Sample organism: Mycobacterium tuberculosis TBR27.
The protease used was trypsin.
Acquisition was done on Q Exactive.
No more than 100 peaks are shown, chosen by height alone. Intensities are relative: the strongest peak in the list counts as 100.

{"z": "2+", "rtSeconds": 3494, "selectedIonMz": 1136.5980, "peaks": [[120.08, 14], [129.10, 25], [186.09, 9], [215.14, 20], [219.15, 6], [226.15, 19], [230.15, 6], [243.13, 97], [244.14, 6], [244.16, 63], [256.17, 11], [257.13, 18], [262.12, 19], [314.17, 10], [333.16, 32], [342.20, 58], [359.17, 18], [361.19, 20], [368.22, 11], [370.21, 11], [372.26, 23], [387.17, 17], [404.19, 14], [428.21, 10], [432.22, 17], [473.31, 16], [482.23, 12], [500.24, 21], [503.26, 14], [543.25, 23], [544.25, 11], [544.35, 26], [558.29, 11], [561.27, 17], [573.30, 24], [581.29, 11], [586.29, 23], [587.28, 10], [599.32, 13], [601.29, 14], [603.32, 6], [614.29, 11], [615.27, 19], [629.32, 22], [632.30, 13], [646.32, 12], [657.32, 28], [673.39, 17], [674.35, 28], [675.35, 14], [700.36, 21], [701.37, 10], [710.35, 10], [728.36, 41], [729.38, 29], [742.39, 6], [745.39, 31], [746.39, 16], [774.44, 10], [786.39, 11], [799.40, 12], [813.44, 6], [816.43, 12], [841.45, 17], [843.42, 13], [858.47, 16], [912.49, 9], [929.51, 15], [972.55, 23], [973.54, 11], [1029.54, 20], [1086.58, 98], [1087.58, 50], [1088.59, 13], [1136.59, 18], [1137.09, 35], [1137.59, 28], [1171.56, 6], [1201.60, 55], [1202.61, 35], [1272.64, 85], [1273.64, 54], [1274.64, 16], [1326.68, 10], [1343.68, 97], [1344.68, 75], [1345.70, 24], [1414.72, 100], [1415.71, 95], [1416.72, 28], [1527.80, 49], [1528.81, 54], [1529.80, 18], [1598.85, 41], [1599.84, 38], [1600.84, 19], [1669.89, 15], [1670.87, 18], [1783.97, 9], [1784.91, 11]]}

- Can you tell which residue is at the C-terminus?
  Lysine, symbol K.

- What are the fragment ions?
  244.16 [y2 +PK], 372.26 [y3 +K], 473.31 [y4 +T], 544.35 [y5 +A], 673.39 [y6 +E], 774.44 [y7 +T], 1086.58 [y11], 1201.60 [y12 +D], 1272.64 [y13 +A], 1343.68 [y14 +A], 1414.72 [y15 +A], 1527.80 [y16 +L], 1598.85 [y17 +A], 1669.89 [y18 +A], 243.13 [b2 +LE], 342.20 [b3 +V], 603.32 [b5 +FN], 674.35 [b6 +A], 745.39 [b7 +A], 858.47 [b8 +L], 929.51 [b9 +A], 129.10 [y1-H2O], 226.15 [y2-H2O], 586.29 [b5-NH3], 657.32 [b6-NH3], 728.36 [b7-NH3], 841.45 [b8-NH3], 912.49 [b9-NH3], 215.14 [a2], 1136.59 [precursor++], 186.09 [int NA], 230.15 [int TK], 256.17 [int AAL], 257.13 [int NAA], 262.12 [int FN], 333.16 [int FNA], 361.19 [int VFN], 370.21 [int NAAL], 404.19 [int FNAA], 432.22 [int VFNA], 601.29 [int PTTEAT], 120.08 [imm. F], 244.14 [b2 isotope], 675.35 [b6 isotope], 729.38 [b7-NH3 isotope], 746.39 [b7 isotope], 1087.58 [y11 isotope], 1088.59 [y11 2nd isotope], 1137.09 [precursor++ isotope], 1137.59 [precursor++ 2nd isotope], 1202.61 [y12 isotope], 1273.64 [y13 isotope], 1274.64 [y13 2nd isotope], 1344.68 [y14 isotope], 1345.70 [y14 2nd isotope], 1415.71 [y15 isotope], 1416.72 [y15 2nd isotope], 1528.81 [y16 isotope], 1529.80 [y16 2nd isotope], 1599.84 [y17 isotope], 1600.84 [y17 2nd isotope], 1670.87 [y18 isotope]

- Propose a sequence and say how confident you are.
  LEVFNAALAAADGGPTTEATKPK [very strong, 99%]

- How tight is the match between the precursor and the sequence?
  Since the calculated m/z is 1136.5946, the error works out to +3.0 ppm.

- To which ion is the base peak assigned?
  The ion y15 accounts for m/z 1414.72: the last 15 residues (AAADGGPTTEATKPK), charge 1+.

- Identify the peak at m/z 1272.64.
  m/z 1272.64 is y13: the last 13 residues (ADGGPTTEATKPK), charge 1+.

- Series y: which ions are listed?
  y2, y3, y4, y5, y6, y7, y11, y12, y13, y14, y15, y16, y17 and y18.